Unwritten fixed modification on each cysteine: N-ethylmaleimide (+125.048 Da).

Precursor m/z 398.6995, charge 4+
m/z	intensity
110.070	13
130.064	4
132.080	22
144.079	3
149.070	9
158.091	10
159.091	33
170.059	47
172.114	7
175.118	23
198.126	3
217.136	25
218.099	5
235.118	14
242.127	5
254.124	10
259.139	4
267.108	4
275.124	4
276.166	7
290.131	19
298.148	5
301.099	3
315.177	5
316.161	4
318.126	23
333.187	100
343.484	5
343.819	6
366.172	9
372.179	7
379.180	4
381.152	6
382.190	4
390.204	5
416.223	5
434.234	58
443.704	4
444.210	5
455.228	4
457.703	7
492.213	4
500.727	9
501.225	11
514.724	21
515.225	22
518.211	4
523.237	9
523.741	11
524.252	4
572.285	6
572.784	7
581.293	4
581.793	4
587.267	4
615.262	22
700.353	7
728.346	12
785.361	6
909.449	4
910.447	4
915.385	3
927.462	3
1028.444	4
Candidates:
1) WMIPHHENLTGTR [very strong]
Modified residues: none
Molecular formula: C70H106N22O19S
Matched intensity: 67%
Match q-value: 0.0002
Precursor neutral mass: 1590.769 Da
Explained peaks: y3 (333.187); y4 (434.234); immonium W (159.091); y1 (175.118); b2 (318.126); b8-NH3 2+ iso1 (515.225); int(PHHEN) (615.262); b8-NH3 2+ (514.724); a2 (290.131); int(PH) (235.118); immonium H (110.070); int(PHHENL) (728.346); b8 2+ iso1 (523.741); y1-NH3 (158.091); b8 2+ (523.237); y2 (276.166); int(PHH) (372.179); y10-H2O 2+ iso1 (572.784); y10-H2O 2+ (572.285); int(HEN) (381.152); y4-H2O (416.223); y3-H2O (315.177); y8-H2O 2+ (455.228); y3-NH3 (316.161); y9-NH3 2+ (524.252); y10 2+ iso1 (581.793); int(HE) (267.108); b8-NH3 (1028.444); y8-H2O iso1 (910.447); int(HH) (275.124); int(HHEN) (518.211); y10 2+ (581.293); y2-NH3 (259.139); y8-H2O (909.449); y8 (927.462)

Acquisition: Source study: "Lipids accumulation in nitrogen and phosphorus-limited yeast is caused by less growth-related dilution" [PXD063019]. Organisms in this study: Yarrowia lipolytica and Rhodotorula toruloides. Conditions of this sample: strain: IFO0880; material: cells; method: label-free data-dependent acquisition, Orbitrap Fusion Lumos. For digestion, trypsin was used. How were the ions fragmented? By HCD.